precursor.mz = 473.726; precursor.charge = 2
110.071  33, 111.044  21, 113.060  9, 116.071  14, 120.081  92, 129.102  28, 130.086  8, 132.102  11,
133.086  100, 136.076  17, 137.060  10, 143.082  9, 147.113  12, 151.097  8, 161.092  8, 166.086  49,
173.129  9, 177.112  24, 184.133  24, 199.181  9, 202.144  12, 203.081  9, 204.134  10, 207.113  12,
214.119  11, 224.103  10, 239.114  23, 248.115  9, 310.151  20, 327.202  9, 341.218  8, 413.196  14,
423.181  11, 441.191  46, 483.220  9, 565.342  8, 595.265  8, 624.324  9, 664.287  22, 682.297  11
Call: HTAMPGSVF
How sure: very strong
PTMs: none
Formula: C42H63N11O12S
Calculated monoisotopic mass: 945.4378 Da
Explained intensity: 43%
Backbone bonds with an ion: 6 of 8
From protein: Chemerin-like receptor 1 (CMKLR1, Q99788)
Position in protein: 286-294
Fragment ions:
- imm H, 110.071
- imm F, 120.081
- y1, 166.086
- b2, 239.114
- b3, 310.151
- a4, 413.196
- b4-H2O, 423.181
- b4, 441.191
- b6, 595.265
- b7-H2O, 664.287
- b7, 682.297

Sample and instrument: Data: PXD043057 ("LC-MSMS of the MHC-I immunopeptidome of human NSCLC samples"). Sample organism: Homo sapiens. Experimental condition: material: lung tumor tissue; clinical group: non-small cell lung carcinoma; extract: MHC class I immunoprecipitation (W6/32), eluted peptides. Measurement was carried out with no protease digestion. Recorded on orbitrap.